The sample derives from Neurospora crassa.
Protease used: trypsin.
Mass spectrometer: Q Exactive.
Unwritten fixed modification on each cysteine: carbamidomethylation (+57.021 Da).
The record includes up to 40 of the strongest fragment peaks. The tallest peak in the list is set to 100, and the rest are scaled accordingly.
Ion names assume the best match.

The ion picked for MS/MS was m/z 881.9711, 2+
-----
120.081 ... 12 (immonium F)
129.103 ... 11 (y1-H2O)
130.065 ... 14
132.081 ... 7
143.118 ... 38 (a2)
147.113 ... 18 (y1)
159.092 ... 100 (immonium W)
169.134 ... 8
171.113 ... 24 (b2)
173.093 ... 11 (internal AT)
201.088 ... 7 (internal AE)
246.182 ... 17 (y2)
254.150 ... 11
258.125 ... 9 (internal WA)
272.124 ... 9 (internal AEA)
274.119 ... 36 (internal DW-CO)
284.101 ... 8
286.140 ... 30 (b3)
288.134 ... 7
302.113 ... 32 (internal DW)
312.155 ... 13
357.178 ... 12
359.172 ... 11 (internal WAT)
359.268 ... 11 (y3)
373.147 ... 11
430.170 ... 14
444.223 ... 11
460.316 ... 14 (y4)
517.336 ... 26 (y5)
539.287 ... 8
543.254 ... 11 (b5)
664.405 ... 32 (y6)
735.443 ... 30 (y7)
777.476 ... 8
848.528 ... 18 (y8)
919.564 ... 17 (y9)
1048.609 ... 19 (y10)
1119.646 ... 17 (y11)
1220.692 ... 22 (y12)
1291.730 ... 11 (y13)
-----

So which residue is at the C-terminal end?
Lysine, symbol K.

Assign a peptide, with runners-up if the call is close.
* GIDWATAEALAFGTLVK, 99%

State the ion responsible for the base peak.
The signal at m/z 159.092 is annotated immonium W: the immonium ion of tryptophan.

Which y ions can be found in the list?
y1, y2, y3, y4, y5, y6, y7, y8, y9, y10, y11, y12 and y13.

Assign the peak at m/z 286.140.
m/z 286.140 is identified as b3, representing the first 3 residues (GID), charge 1+.